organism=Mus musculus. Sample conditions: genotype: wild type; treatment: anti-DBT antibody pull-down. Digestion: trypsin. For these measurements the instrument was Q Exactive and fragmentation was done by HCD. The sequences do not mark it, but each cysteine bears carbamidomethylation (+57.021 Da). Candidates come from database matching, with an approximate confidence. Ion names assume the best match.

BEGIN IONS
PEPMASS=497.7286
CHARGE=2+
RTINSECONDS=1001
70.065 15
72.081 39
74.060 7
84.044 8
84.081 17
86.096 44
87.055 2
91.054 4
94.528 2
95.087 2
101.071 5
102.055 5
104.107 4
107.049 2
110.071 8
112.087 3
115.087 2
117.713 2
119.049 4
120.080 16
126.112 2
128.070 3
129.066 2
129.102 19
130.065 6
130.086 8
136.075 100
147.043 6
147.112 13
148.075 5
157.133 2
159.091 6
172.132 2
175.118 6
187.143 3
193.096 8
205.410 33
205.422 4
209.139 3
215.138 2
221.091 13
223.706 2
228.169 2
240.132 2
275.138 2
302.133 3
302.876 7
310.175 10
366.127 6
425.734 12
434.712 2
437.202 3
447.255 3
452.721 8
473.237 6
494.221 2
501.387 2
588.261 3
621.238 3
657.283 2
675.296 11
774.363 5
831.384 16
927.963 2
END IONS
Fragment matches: 147.112: y1, 310.175: y2, 473.237: y3, 588.261: y4, 675.296: y5, 774.363: y6, 831.384: y7, 221.091: b2, 129.102: y1-H2O, 130.086: y1-NH3, 657.283: y5-H2O, 193.096: a2, 302.133: VSD internal, 366.127: SDY internal, 72.081: imm V, 84.081: imm K-NH3, 136.075: imm Y
Proposed sequence: YGVSDYYK
Assignment confidence: secure, 99%
Alternatives: n/a
Mass error: -1.7 ppm | Share of listed intensity explained: 51% | Backbone bonds with an ion: 7 of 7 | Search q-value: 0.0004